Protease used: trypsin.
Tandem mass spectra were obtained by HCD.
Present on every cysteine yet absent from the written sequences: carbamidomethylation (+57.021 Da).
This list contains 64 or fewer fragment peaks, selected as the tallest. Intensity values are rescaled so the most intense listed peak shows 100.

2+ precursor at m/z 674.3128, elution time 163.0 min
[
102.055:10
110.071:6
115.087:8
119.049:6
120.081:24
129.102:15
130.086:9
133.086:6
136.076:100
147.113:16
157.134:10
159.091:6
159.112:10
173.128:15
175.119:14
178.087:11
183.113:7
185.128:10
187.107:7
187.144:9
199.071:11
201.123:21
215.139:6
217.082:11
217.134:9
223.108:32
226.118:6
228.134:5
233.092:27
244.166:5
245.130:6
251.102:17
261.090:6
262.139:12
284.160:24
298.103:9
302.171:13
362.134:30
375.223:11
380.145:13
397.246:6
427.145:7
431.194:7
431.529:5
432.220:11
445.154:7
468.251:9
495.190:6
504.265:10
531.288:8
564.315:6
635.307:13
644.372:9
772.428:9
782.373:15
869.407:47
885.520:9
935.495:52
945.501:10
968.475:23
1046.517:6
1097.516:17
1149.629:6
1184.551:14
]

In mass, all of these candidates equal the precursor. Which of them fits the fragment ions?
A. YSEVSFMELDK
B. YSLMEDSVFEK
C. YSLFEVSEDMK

Selected: A, YSEVSFMELDK. The matched b and y ions number 12 for A, 4 for B and 4 for C.

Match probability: 99%
Ion assignments:
imm. E	102.055
imm. F	120.081
y1-H2O	129.102
y1-NH3	130.086
imm. Y	136.076
y1	147.113
internal-VS-CO	159.112
internal-VS	187.107
internal-SE-H2O	199.071
internal-SE	217.082
a2	223.108
b2-H2O	233.092
b2	251.102
internal-ME	261.090
y2	262.139
b3-H2O	362.134
y3	375.223
b3	380.145
internal-SFME	495.190
y4	504.265
y5	635.307
y6	782.373
y7	869.407
y8	968.475
y9	1097.516
y10	1184.551